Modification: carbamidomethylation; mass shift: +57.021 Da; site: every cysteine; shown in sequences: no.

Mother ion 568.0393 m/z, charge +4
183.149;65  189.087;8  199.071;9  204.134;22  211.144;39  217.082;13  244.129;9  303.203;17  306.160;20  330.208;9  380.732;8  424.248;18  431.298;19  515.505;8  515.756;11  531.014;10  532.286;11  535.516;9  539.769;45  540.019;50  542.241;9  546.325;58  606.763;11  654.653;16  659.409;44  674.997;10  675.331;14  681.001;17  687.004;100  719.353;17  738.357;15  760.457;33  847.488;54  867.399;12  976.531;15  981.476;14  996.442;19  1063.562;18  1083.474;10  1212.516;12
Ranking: {"LPPPKNWDEESESTIDKVGK": "99%"}
Modifications: none | Formula: C100H157N25O35 | Monoisotopic mass: 2268.1274 Da | Mass error: +0.3 ppm | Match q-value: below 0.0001 | Source protein: Oxidoreductase-like protein (CTHT_0050220, G0SBG8) | Neutral mass: 2268.128 Da | Residues the ladder does not order: P4-E10, G19-K20
Peak annotations:
* 183.149 = a2
* 189.087 = int. ST
* 199.071 = int. ES-H2O
* 204.134 = y2
* 211.144 = b2
* 217.082 = int. ES
* 244.129 = int. DK
* 303.203 = y3
* 330.208 = y6^2
* 380.732 = y7^2
* 424.248 = y8^2
* 431.298 = y4
* 515.505 = y18^4
* 515.756 = y18^4 M+1
* 532.286 = y10^2
* 539.769 = y19^4
* 540.019 = y19^4 M+1
* 546.325 = y5
* 654.653 = y17^3
* 659.409 = y6
* 687.004 = y18^3
* 719.353 = y19^3
* 738.357 = int. PPKNWD
* 760.457 = y7
* 847.488 = y8
* 976.531 = y9
* 981.476 = y17^2
* 1063.562 = y10

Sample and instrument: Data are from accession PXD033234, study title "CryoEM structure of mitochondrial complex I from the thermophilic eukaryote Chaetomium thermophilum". The sample comes from Thermochaetoides thermophila. Mitochondrial complex I was purified from the thermophilic fungus Chaetomium thermophilum for a cryo-EM structure study. A single proteomic run checks the protein composition of the purified complex. Digestion enzyme: trypsin. The peptide ions were fragmented by HCD; the mass spectrometer was Orbitrap Fusion Lumos.